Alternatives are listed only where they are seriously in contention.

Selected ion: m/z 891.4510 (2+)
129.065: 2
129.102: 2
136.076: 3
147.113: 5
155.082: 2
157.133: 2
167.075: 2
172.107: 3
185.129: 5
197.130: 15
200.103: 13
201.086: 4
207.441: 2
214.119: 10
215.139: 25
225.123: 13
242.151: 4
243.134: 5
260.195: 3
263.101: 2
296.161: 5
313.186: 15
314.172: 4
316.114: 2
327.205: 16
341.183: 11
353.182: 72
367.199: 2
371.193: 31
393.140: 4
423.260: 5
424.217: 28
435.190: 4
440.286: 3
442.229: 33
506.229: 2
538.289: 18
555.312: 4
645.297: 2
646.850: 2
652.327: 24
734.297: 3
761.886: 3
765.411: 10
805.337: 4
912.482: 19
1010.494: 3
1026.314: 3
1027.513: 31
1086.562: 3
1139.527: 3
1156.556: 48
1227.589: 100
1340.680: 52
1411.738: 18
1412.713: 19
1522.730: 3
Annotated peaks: 129.102 is y1-H2O, 136.076 is immonium Y, 147.113 is y1, 157.133 is int AL-CO, 172.107 is int QA-CO, 185.129 is int AL, 200.103 is int QA, 201.086 is int AE, 215.139 is a2, 225.123 is b2-H2O, 242.151 is int IQ, 243.134 is b2, 260.195 is y2, 263.101 is int DF, 296.161 is int LAE-H2O, 313.186 is int IQA, 314.172 is int LAE, 316.114 is int AED, 353.182 is b3-H2O, 371.193 is b3, 393.140 is int NDY, 423.260 is y3, 424.217 is b4-H2O, 442.229 is b4, 538.289 is y4, 555.312 is b5, 652.327 is y5, 761.886 is y13-NH3++, 765.411 is y6, 912.482 is y7, 1010.494 is y8-NH3, 1027.513 is y8, 1139.527 is y9-NH3, 1156.556 is y9, 1227.589 is y10, 1340.680 is y11, 1522.730 is b13
Possible identities:
1. EIQALAEDFLNDYIK [99%]
Mods: none
Formula: C81H124N18O27
Share of listed intensity explained: 83%
Source protein: RNA helicase (LOC113496527, A0A7E5VTW0)
Protein positions: 430-444
Species: Trichoplusia ni
Observed mass: 1780.887 Da

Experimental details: The study's record names Spodoptera frugiperda and Trichoplusia ni. Conditions of this sample: strain: High Five; material: cells; extract: tryptic peptides, high pH reversed-phase prefractionated; method: MaxQuant Andromeda peak list, HCD FTMS. enzyme=trypsin. Multiply charged fragments may be listed at their singly charged m/z, since the data were charge-deconvoluted.